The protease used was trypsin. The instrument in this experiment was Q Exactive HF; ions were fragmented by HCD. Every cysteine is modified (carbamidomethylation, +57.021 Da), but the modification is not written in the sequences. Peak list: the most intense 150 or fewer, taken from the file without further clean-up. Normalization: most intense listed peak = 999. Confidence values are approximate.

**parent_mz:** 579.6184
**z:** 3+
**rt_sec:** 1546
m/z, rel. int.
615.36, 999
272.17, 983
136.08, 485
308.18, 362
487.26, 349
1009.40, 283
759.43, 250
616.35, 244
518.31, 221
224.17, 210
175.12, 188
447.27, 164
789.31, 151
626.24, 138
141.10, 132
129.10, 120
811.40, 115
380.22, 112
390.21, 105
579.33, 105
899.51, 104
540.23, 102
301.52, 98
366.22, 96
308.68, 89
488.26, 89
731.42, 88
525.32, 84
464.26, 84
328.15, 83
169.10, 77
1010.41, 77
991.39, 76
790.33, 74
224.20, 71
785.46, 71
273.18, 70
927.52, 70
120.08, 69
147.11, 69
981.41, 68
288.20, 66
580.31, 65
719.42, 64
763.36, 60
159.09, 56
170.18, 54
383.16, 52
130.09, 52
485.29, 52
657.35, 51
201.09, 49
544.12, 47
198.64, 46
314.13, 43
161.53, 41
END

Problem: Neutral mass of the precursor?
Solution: Computed: 1735.833 Da. Method: (m/z − 1.00728) × 3.

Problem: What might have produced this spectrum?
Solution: GTHSGADYYGIPASGRK (confidence 99%)

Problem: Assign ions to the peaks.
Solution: 147.11 = y1; 447.27 = y4; 518.31 = y5; 615.36 = y6; 308.18 = y6 2+; 785.46 = y8; 789.31 = b8; 1009.40 = b10; 129.10 = y1-H2O; 130.09 = y1-NH3; 991.39 = b10-H2O; 981.41 = a10; 136.08 = Imm-Y; 308.68 = y6 2+ M+1; 1010.41 = b10 M+1
Likely interfering peptide: SRIPAPHPAPETPDPR [z=3] - 175.12 = y1; 272.17 = y2; 525.32 = b5; 759.43 = b7; 811.40 = y7; 927.52 = b9